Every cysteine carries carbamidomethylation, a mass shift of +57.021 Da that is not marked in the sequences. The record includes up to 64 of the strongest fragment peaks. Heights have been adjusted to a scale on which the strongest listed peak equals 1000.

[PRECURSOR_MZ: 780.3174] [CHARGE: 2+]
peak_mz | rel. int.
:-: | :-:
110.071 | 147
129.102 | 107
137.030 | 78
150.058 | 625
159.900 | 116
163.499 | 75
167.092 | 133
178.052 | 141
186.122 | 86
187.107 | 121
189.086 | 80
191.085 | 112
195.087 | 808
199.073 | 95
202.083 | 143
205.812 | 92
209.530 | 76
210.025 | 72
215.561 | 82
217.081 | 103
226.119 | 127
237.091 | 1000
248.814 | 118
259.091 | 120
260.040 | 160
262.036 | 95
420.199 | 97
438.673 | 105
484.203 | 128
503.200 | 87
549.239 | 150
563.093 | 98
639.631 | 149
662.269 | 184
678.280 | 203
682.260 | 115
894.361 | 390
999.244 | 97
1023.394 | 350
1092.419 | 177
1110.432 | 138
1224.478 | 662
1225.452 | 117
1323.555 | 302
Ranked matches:
  GHPQEESEESNVSM: 99%
Modifications: none; Calculated mass: 1558.6206 Da; Error: -0.2 ppm; Share of listed intensity explained: 77%; Taxon: Homo sapiens
What each peak is: 150.058 [y1] | 237.091 [y2] | 195.087 [b2] | 420.199 [b4] | 549.239 [b5] | 678.280 [b6] | 894.361 [b8] | 1023.394 [b9] | 1110.432 [b10] | 1224.478 [b11] | 1323.555 [b12] | 662.269 [b12²⁺] | 438.673 [b8-H2O²⁺] | 503.200 [b9-H2O²⁺] | 1092.419 [b10-H2O] | 167.092 [a2] | 187.107 [int(VS)] | 189.086 [int(ES-CO)] | 199.073 [int(ES-H2O)] | 202.083 [int(SN)] | 217.081 [int(ES)] | 226.119 [int(PQ)] | 259.091 [int(EE)] | 484.203 [int(PQEE)] | 110.071 [Imm-H]

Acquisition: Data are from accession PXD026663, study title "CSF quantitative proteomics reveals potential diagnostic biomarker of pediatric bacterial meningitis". The material is from Homo sapiens. Label-free proteomics of cerebrospinal fluid from children with bacterial meningitis, viral meningitis and non-infected hospital controls. The aim is to find proteins that distinguish bacterial meningitis from the other groups as diagnostic biomarkers. Recorded for this sample: material: cerebrospinal fluid. Cleavage enzyme: trypsin. MS used: Q Exactive. Processing: isotope clusters collapsed and converted to charge 1; other peaks left as measured.